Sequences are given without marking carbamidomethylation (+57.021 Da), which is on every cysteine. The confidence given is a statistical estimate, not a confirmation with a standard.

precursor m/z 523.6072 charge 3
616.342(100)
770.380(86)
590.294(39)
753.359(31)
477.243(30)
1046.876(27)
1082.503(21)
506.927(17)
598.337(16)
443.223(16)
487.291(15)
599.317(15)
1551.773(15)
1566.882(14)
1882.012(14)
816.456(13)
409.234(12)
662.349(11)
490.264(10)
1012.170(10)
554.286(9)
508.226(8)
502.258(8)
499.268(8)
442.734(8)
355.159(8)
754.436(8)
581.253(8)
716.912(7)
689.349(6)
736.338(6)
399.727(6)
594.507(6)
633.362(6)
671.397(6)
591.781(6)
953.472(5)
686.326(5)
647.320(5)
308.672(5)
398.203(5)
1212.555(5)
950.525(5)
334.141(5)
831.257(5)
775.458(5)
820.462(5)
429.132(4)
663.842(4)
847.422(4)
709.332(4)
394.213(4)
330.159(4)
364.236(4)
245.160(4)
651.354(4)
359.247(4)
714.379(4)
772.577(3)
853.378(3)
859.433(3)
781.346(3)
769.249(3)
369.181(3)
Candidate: KQDAFYK[Lactyl]EQLAR, 75%; or other, 25%
Fragment assignments: 359.247 y3+ | 487.291 y4+ | 616.342 y5+ | 308.672 y5++ | 816.456 y6+ | 490.264 y7++ | 599.317 y9++ | 443.223 b4+ | 590.294 b5+ | 753.359 b6+ | 953.472 b7+ | 477.243 b7++ | 1082.503 b8+ | 598.337 y5-H2O+ | 399.727 y6-H2O++ | 355.159 b3-NH3+ | 736.338 b6-NH3+ | 689.349 b11-NH3++ | 334.141 int(DAF)

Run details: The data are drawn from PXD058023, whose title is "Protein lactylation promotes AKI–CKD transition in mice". This sample is of Mus musculus origin. Sample conditions: material: kidney. The peptides result from digestion with trypsin. Instrument = timsTOF Pro. Multiply charged fragments may be listed at their singly charged m/z, since the data were charge-deconvoluted.